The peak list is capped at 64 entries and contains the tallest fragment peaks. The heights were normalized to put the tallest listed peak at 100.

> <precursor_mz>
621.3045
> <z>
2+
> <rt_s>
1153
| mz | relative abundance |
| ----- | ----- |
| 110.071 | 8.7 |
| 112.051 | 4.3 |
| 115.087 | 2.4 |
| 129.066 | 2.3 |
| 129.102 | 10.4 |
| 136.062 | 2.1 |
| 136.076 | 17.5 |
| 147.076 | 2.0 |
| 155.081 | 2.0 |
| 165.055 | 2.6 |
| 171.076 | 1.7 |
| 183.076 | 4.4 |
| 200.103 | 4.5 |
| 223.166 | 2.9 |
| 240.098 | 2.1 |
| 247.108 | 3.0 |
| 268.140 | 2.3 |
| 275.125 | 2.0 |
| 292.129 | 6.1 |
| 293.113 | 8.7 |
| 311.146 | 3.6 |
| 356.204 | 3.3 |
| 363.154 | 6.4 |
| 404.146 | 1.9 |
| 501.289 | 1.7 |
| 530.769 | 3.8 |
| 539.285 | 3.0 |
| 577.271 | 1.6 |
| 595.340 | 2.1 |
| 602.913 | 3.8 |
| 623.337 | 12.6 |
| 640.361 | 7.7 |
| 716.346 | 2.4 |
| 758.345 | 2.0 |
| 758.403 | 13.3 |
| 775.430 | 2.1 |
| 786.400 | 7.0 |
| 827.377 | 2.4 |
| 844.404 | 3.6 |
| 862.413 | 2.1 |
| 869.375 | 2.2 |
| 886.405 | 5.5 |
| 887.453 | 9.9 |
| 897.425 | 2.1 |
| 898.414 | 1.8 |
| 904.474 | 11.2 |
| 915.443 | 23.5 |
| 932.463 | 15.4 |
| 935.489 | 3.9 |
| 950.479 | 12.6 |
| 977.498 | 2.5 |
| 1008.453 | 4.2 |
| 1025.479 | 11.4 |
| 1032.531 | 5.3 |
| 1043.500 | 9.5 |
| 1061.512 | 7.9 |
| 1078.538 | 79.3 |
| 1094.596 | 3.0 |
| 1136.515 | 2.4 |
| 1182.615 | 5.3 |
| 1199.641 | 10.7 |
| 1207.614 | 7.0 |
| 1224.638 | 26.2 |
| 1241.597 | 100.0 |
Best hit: AQRQRYEQY
Reliability: secure
PTMs: none
Chemical formula: C53H80N18O17
Error: -0.4 ppm
Matched intensity: 48%
Bond coverage: 6 of 8
Precursor neutral mass: 1240.594 Da
Peak labels: 136.076: Imm-Y, 183.076: b2-17, 200.103: b2, 292.129: y2-18, 293.113: y2-17, 356.204: b3, 530.769: b8^2+, 577.271: y8-17^2+, 623.337: b5-17, 640.361: b5, 758.345: y5, 786.400: b6-17, 869.375: y6-17, 886.405: y6, 904.474: a7, 915.443: b7-17, 932.463: b7, 1025.479: y7-17, 1043.500: b8-17, 1241.597: prec

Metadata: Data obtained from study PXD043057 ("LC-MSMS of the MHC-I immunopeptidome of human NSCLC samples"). Sampled organism(s): Homo sapiens. Proteogenomic study of the MHC class I immunopeptidome of primary non-small cell lung cancer tumors, using sample-specific RNA-seq databases to identify MHC I-associated peptides and classify them as mutated or unmutated tumor antigens. All runs are tumor samples from individual patients, some injected twice, with no treatment or control groups. The sample: material: lung tumor tissue; clinical group: non-small cell lung carcinoma; extract: MHC class I immunoprecipitation (W6/32), eluted peptides. Take into account that no protease digestion was applied to these peptides. The measurements were made on orbitrap.